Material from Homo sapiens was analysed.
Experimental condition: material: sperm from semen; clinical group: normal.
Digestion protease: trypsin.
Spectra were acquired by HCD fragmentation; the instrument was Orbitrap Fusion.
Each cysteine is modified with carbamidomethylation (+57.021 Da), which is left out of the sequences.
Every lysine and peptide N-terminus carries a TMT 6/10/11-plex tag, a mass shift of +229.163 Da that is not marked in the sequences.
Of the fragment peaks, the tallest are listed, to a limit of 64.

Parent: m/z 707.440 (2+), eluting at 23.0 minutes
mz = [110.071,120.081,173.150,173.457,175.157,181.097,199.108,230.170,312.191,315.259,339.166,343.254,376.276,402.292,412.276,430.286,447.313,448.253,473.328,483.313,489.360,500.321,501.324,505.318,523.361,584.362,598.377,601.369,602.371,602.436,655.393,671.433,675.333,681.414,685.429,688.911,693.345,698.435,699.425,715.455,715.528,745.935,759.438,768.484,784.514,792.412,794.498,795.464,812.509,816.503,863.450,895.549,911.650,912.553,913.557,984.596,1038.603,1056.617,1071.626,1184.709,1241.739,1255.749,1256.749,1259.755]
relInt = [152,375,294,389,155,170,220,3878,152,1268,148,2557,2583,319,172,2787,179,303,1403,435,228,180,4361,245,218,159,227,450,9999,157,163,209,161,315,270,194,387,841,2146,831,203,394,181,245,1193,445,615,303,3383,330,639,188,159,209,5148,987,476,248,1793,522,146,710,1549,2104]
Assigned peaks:
y1 +K	376.276
y2 +E	505.318
y3 +P	602.371
y4 +I	715.455
y5 +T	816.503
y6 +P	913.557
y7 +A	984.596
y8 +S	1071.626
b1 +L	343.254
b2 +S	430.286
b3 +A	501.324
b4 +P	598.377
b5 +T	699.425
b6 +I	812.509
b8 +PE	1038.603
y3-H2O	584.362
y6-H2O	895.549
b2-H2O	412.276
b3-H2O	483.313
b5-H2O	681.414
b6-H2O	794.498
a1	315.259
a2	402.292
a3	473.328
a5	671.433
a6	784.514
prec-H2O++	698.435
internal PT-H2O	181.097
internal PT	199.108
internal PTI	312.191
whole tag	230.170
Candidate peptides:
1. LSAPTIPEK [almost certain]
Molecular formula: C59[13C]8H114N12[15N]2O18; Monoisotopic mass: 1412.8645 Da; Explained intensity: 80%; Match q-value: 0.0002; Protein match: Spermatogenesis-associated protein 32 (SPATA32, Q96LK8)